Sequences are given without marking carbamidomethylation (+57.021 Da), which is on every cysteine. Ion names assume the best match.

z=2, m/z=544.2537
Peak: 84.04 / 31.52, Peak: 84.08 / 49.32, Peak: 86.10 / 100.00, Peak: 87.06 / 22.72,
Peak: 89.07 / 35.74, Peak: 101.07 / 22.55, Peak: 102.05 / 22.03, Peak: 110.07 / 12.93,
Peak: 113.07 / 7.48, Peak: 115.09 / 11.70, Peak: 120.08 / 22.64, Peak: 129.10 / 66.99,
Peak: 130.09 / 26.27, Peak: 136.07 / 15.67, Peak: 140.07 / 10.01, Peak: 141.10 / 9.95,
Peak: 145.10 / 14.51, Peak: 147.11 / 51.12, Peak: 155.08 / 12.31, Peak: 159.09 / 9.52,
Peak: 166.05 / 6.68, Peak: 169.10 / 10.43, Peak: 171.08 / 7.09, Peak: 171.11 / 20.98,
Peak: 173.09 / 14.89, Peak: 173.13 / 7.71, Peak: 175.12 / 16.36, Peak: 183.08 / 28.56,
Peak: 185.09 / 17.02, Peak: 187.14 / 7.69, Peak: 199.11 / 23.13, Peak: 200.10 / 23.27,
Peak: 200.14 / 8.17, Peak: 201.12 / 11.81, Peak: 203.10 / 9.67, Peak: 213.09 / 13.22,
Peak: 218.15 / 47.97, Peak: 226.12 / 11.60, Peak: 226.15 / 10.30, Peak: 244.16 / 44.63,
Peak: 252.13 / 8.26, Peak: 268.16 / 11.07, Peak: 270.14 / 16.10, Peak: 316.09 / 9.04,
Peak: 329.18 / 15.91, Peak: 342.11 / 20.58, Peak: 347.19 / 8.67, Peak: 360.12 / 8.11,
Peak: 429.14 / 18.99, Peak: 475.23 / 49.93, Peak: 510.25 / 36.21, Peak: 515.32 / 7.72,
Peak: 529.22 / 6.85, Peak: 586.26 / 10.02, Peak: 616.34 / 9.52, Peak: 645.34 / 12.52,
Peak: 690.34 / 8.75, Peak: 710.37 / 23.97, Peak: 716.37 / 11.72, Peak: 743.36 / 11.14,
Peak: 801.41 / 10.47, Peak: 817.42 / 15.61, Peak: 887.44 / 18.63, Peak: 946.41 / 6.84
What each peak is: 86.10 -> imm L/I | 129.10 -> y1-H2O | 147.11 -> y1 | 84.08 -> imm K-NH3 | 218.15 -> y2 | 510.25 -> y4 | 84.04 -> imm E-H2O | 130.09 -> y1-NH3 | 710.37 -> y6 | 102.05 -> a1 | 329.18 -> y3-H2O | 136.07 -> imm Y | 213.09 -> b2-H2O | 201.12 -> y2-NH3 | 203.10 -> a2 | 347.19 -> y3 | 200.14 -> y2-H2O | 360.12 -> b3-H2O
Shortlist:
* ETM[+15.9949]SIYEAK	99%
Mods: oxidation on M3
Molecular formula: C46H74N10O18S
Theoretical neutral mass: 1086.4903 Da
Error: +2.3 ppm

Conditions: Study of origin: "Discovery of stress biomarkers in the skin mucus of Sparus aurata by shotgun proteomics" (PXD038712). Sampled organism(s): Sparus aurata. Proteolytic enzyme: trypsin. The data come from Q Exactive.